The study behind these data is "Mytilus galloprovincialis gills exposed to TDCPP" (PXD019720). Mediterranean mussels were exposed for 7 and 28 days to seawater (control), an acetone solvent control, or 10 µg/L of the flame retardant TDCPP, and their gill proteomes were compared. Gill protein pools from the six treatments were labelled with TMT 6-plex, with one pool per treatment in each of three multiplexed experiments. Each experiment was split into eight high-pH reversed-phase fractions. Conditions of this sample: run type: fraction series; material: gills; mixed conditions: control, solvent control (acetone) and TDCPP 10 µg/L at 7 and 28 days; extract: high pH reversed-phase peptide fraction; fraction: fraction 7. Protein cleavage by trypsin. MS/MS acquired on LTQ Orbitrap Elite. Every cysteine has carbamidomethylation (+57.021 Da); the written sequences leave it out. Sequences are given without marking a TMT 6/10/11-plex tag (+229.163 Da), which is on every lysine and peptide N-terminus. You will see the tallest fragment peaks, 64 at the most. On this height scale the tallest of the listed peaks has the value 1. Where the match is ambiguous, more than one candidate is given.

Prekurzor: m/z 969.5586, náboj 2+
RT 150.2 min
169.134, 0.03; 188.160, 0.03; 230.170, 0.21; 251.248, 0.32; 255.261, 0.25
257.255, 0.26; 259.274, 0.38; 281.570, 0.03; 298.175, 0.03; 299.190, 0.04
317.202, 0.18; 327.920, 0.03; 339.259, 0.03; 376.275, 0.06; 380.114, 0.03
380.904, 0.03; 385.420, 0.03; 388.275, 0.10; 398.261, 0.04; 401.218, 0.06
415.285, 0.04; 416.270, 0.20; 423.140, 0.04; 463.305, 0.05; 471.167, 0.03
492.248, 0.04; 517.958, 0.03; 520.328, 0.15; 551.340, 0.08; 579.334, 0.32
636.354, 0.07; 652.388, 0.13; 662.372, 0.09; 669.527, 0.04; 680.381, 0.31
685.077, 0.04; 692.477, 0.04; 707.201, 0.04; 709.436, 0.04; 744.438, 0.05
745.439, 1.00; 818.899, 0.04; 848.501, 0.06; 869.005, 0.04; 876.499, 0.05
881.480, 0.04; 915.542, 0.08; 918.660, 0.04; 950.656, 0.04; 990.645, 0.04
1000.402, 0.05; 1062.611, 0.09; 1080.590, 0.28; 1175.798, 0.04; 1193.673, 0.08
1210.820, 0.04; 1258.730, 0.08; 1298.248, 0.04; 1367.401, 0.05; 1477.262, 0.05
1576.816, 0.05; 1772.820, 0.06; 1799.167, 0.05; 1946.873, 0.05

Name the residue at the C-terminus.
K, that is, lysine.

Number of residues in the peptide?
Peptide length = 14 residues.

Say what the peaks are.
[(376.275, "y1+ +K"), (463.305, "y2+ +S"), (520.328, "y3+ +G"), (745.439, "y5+ +PQ"), (915.542, "y7+ +GI"), (1062.611, "y8+ +F"), (1258.730, "y10+ +PV"), (317.202, "b1+ +S"), (416.270, "b2+ +V"), (579.334, "b3+ +Y"), (680.381, "b4+ +T"), (876.499, "b6+ +PV"), (1080.590, "b8+ +FG"), (1193.673, "b9+ +I"), (398.261, "b2-H2O+"), (662.372, "b4-H2O+"), (388.275, "a2+"), (551.340, "a3+"), (652.388, "a4+"), (848.501, "a6+"), (298.175, "int TPV"), (401.218, "int PVFG"), (230.170, "cleaved tag")]

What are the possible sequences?
SVYTPVFGIPQGSK
Est. probability: 99%
Lower-ranked matches: none found

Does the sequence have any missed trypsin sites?
No missed sites.

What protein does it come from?
Arachidonate 5-lipoxygenase (MGAL_10B037563, A0A8B6EVT8), residues 201 to 214; the same sequence is also encoded elsewhere (other genes: 1).

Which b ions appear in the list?
b1, b2, b3, b4, b6, b8 and b9.